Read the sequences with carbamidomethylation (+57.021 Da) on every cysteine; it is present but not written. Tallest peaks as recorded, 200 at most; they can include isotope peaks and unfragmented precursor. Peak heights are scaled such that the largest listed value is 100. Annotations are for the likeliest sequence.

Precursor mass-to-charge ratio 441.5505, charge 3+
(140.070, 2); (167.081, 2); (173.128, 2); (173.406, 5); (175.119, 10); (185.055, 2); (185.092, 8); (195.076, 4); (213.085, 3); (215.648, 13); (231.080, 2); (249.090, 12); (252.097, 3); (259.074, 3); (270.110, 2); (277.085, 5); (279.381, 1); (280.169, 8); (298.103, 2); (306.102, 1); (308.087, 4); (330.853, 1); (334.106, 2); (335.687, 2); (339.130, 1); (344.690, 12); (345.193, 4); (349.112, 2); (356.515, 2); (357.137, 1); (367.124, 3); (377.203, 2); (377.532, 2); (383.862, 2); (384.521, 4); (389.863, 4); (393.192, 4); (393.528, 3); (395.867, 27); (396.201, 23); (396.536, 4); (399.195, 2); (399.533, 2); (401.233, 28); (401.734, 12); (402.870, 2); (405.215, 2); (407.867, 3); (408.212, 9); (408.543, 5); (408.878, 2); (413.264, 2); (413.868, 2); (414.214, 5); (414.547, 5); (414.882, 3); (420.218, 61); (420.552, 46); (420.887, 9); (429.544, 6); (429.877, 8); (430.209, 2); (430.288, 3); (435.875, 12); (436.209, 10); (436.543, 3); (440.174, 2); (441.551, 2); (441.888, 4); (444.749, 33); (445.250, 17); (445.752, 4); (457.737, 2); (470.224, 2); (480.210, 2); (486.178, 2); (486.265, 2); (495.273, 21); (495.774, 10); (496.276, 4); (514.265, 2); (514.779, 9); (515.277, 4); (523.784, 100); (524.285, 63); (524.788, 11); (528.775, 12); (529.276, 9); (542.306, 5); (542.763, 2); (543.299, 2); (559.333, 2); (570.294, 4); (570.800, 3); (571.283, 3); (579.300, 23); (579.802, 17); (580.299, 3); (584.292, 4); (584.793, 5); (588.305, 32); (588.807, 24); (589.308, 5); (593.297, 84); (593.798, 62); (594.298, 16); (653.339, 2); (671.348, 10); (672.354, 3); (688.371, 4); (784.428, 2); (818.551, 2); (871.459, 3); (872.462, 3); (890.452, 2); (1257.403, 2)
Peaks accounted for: y1 175.119 | y3 430.288 | y3²⁺ 215.648 | y4 559.333 | y4²⁺ 280.169 | y5 688.371 | y5²⁺ 344.690 | y6²⁺ 401.233 | y7²⁺ 444.749 | y8²⁺ 495.273 | y9²⁺ 523.784 | y10²⁺ 588.305 | b2 277.085 | b3 334.106 | y3-NH3 413.264 | y4-NH3 542.306 | y5-NH3 671.348 | y5-H2O²⁺ 335.687 | y6-NH3 784.428 | y7-NH3 871.459 | y8-H2O²⁺ 486.265 | y9-H2O²⁺ 514.779 | y10-H2O²⁺ 579.300 | b2-CH4SO 213.085 | b2-H2O 259.074 | b3-CH4SO 270.110 | a2 249.090 | parent-CH4SO³⁺ 420.218 | parent-NH3³⁺ 435.875 | parent³⁺ 441.551 | int(EEVR) 514.265 | y5²⁺ M+1 345.193 | y6²⁺ M+1 401.734 | parent-CH4SO³⁺ M+1 420.552 | parent-CH4SO³⁺ M+2 420.887 | parent-NH3³⁺ M+1 436.209 | parent-NH3³⁺ M+2 436.543 | y7²⁺ M+1 445.250 | y7²⁺ M+2 445.752 | y8²⁺ M+1 495.774 | y8²⁺ M+2 496.276 | y9-H2O²⁺ M+1 515.277 | y9²⁺ M+1 524.285 | y9²⁺ M+2 524.788 | y10-H2O²⁺ M+1 579.802 | y10-H2O²⁺ M+2 580.299 | y10²⁺ M+1 588.807 | y10²⁺ M+2 589.308 | y5-NH3 M+1 672.354
Suggested sequence: M(ox)EGTSIEEVRR
Match probability: 0.99
Elemental formula: C52H91N17O21S
Precursor error: +0.0 ppm
Share of listed intensity explained: 62%
Bond coverage: 9 of 10
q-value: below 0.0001
Protein: Copper-sensing transcriptional repressor CsoR (csoR, A0A0D8FYY4)
Position in protein: 94-104
Organism: Ferrimicrobium acidiphilum
Measured neutral mass: 1321.630 Da
Order not fixed by the main ion series: V9-R10

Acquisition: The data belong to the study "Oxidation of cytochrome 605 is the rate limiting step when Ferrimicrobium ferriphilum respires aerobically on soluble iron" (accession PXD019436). This sample is of Ferrimicrobium acidiphilum DSM 19497 origin. Conditions of this sample: strain: DSM 19497; material: cells. Proteolytic enzyme: trypsin. Acquired on Orbitrap Fusion with HCD.